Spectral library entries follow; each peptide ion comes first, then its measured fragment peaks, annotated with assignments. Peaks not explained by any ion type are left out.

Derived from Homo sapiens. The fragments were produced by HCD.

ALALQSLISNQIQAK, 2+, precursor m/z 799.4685
129.103   4 y1-H2O+ / 147.113   7 y1+ / 157.133   25 a2+ / 185.128   59 b2+ / 218.149   14 y2+ /
242.149   13 int LQ / 256.165   88 b3+ / 313.187   17 int ALQ / 328.197   10 y3-H2O+ / 329.180   16 y3-NH3+ /
330.140   9 int SNQ / 341.254   14 a4+ / 346.207   20 y3+ / 369.250   16 b4+ / 443.223   9 int ISNQ /
459.293   15 y4+ / 497.304   8 b5+ / 566.327   4 b6-H2O+ / 584.339   11 b6+ / 587.350   7 y5+ /
606.338   9 y11-H2O++ / 679.407   7 b7-H2O+ / 697.419   7 b7+ / 701.395   20 y6+ / 771.402   8 y7-NH3+ /
788.425   94 y7+ / 880.515   8 b9-NH3+ / 884.477   7 y8-NH3+ / 901.508   87 y8+ / 1014.596   37 y9+ /
1101.624   100 y10+ / 1211.677   8 y11-H2O+ / 1212.662   25 y11-NH3+ / 1229.683   43 y11+ / 1342.765   12 y12+ /
1413.803   7 y13+
Chance of being right: 0.99